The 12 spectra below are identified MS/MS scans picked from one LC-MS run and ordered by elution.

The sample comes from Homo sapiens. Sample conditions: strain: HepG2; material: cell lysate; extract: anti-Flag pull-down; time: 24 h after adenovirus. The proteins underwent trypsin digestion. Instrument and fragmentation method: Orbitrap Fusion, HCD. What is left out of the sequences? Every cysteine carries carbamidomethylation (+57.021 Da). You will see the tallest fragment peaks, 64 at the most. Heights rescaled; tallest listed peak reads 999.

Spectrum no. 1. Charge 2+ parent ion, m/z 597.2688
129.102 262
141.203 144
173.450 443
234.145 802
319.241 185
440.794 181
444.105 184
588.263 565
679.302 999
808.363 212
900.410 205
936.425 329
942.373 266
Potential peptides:
1. EQEKGEGSDSK | highly likely, 90%
Theoretical neutral mass: 1192.5208 Da
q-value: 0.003
Peak labels:
129.10,y1-H2O
234.15,y2
588.26,precursor-H2O++
679.30,y7
936.43,y9
942.37,b9-H2O

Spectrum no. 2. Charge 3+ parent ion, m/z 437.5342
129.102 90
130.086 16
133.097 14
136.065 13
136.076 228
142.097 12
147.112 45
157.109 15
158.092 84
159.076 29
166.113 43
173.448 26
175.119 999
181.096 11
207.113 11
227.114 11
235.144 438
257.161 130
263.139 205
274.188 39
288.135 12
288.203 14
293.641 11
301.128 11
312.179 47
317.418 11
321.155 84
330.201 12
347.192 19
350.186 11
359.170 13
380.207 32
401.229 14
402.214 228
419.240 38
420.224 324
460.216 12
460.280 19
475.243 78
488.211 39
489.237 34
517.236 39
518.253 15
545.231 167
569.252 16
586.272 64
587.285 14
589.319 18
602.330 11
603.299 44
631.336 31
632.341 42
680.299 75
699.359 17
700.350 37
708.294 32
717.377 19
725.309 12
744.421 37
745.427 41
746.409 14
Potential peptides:
1. SRDEGYQYHR | almost certain, 99%
Theoretical neutral mass: 1309.5800 Da
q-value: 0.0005
Peak labels:
136.08,imm. Y
157.11,y1-H2O
158.09,y1-NH3
175.12,y1
227.11,b2-NH3
293.64,y4-NH3++
301.13,int. YH
312.18,y2
359.17,b3
460.22,a4
475.24,y3
488.21,b4
517.24,a5
545.23,b5
586.27,y4-NH3
603.30,y4
680.30,a6
708.29,b6

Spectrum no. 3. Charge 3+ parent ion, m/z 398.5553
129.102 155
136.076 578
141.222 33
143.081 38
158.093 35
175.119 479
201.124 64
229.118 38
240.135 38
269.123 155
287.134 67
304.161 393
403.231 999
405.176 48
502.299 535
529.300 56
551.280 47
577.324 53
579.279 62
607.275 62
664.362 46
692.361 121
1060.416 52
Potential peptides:
1. LKETGYVVER | highly likely, 90%
Theoretical neutral mass: 1192.6452 Da
Peak labels:
136.08,imm. Y
158.09,y1-NH3
175.12,y1
201.12,int. VE-CO
229.12,int. VE
287.13,y2-NH3
304.16,y2
403.23,y3
502.30,y4
529.30,b5
664.36,a6
692.36,b6

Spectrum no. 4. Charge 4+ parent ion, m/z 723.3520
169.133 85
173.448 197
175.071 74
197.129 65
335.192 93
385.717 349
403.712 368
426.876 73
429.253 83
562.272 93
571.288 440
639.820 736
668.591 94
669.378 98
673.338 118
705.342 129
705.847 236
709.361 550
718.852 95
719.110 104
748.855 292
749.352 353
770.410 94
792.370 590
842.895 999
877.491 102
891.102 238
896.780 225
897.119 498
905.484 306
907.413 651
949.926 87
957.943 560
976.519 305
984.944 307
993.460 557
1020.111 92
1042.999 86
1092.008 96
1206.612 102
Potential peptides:
1. DSPGRPVPVATETSSMHGANETPSGRPR | almost certain, 99%
Theoretical neutral mass: 2889.3788 Da
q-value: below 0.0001
Peak labels:
169.13,int. PV-CO
175.07,a2
197.13,int. PV
335.19,y6++
385.72,y7++
403.71,b8++
426.88,y12+++
562.27,y16+++
571.29,y11++
639.82,y12++
669.38,y6
705.34,y13++
709.36,b7
718.85,precursor-H2O++++
719.11,precursor-H2O++++ 13C
748.86,y14++
749.35,y14++ 13C
792.37,y15++
842.90,y16++
877.49,a9
896.78,y26+++
897.12,y26+++ 13C
905.48,b9
907.41,y17++
957.94,y18++
976.52,b10
984.94,y19-NH3++
993.46,y19++
1043.00,y20++
1206.61,b12

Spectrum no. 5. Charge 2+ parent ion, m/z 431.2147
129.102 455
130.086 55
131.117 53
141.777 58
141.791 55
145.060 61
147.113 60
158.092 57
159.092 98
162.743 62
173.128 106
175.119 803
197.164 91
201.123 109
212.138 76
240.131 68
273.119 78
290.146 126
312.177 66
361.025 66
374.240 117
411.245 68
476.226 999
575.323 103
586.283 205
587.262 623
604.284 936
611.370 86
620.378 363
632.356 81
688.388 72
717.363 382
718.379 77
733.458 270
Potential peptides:
1. GSLQWDR | almost certain, 99%
Theoretical neutral mass: 860.4141 Da
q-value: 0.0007
Peak labels:
145.06,b2
158.09,y1-NH3
159.09,imm. W
173.13,int. SL-CO
175.12,y1
201.12,int. SL
273.12,y2-NH3
290.15,y2
476.23,y3
587.26,y4-NH3
604.28,y4
717.36,y5

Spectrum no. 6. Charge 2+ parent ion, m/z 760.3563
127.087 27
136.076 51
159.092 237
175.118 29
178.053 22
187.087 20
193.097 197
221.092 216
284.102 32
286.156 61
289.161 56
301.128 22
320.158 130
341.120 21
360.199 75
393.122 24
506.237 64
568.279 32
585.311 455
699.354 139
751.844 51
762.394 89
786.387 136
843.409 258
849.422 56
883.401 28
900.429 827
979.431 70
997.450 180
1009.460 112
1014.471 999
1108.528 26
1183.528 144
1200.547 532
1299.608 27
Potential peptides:
1. GYVWNGGSNPQANR | almost certain, 99%
Theoretical neutral mass: 1518.6964 Da
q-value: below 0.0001
Peak labels:
136.08,imm. Y
159.09,imm. W
175.12,y1
193.10,a2
221.09,b2
286.16,int. VW
289.16,y2
301.13,int. WN
320.16,b3
360.20,y3
506.24,b4
568.28,y5-NH3
585.31,y5
699.35,y6
751.84,precursor-NH3++
786.39,y7
843.41,y8
883.40,y9-NH3
900.43,y9
997.45,y10-NH3
1014.47,y10
1183.53,y11-NH3
1200.55,y11
1299.61,y12

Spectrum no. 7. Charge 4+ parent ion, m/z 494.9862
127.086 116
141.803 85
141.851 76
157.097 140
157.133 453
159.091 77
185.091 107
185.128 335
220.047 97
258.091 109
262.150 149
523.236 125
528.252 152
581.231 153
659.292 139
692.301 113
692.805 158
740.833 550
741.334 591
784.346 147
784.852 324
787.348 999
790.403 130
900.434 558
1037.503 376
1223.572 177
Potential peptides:
1. LAAGPSPCWHLGAMHESR | almost certain, 99%
Theoretical neutral mass: 1975.9145 Da
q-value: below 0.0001
Peak labels:
157.10,int. PS-CO
157.13,a2
159.09,imm. W
185.09,int. PS
185.13,b2
258.09,int. PC
262.15,y2
523.24,y13+++
528.25,y4
581.23,int. PCWH
659.29,y5
692.30,y11++
692.81,y11++ 13C
740.83,y12++
741.33,y12++ 13C
784.35,y13++
787.35,y7
900.43,y8
1223.57,y10

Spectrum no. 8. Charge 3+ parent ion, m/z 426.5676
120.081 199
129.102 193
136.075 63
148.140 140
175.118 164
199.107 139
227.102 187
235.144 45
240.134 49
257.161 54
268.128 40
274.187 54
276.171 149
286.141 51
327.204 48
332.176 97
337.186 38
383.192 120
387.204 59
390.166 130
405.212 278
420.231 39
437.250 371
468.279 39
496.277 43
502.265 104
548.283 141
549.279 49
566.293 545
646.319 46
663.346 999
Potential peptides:
1. FKEPLPEYVR | almost certain, 99%
Theoretical neutral mass: 1276.6816 Da
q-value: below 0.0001
Peak labels:
120.08,imm. F
136.08,imm. Y
175.12,y1
199.11,int. EP-CO
227.10,int. EP
257.16,y2-NH3
274.19,y2
276.17,b2
332.18,y5++
387.20,b3-H2O
390.17,int. PEY
405.21,b3
437.25,y3
468.28,int. KEPL
502.27,b4
548.28,y4-H2O
566.29,y4
646.32,y5-NH3
663.35,y5

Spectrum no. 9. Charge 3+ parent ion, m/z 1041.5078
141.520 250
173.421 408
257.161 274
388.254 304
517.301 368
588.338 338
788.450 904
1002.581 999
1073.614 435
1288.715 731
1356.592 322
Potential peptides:
1. LPSSSTWGQQSNTTACQSQATLSLAEIQK | highly likely, 90%
Theoretical neutral mass: 3121.4986 Da
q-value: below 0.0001
Peak labels:
257.16,y2-H2O
388.25,y3
517.30,y4
588.34,y5
788.45,y7
1002.58,y9
1073.61,y10
1288.72,y12
1356.59,b13-H2O

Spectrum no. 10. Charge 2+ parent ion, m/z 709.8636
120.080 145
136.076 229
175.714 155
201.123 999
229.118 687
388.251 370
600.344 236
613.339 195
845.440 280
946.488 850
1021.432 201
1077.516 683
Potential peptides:
1. DLIMTNDDILQK | highly likely, 90%
Theoretical neutral mass: 1417.7123 Da
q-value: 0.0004
Peak labels:
201.12,a2
229.12,b2
388.25,y3
845.44,y7
946.49,y8
1077.52,y9

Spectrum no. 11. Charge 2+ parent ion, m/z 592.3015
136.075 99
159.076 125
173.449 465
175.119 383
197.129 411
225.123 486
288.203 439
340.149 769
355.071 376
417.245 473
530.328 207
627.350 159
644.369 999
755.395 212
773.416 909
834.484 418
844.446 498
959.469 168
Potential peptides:
1. (pyro)-QLDAENLELR | almost certain, 99%
Theoretical neutral mass: 1182.5881 Da
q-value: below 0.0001
Peak labels:
175.12,y1
197.13,a2
225.12,b2
288.20,y2
340.15,b3
417.25,y3
530.33,y4
627.35,y5-NH3
644.37,y5
755.40,y6-H2O
773.42,y6
844.45,y7
959.47,y8

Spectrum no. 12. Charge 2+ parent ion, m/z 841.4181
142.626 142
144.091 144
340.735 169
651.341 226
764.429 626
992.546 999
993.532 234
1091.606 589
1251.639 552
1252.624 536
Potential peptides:
1. MGLECVDILSELFR | highly likely, 90%
Theoretical neutral mass: 1680.8215 Da
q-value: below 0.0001
Peak labels:
651.34,y5
764.43,y6
992.55,y8
1091.61,y9
1251.64,y10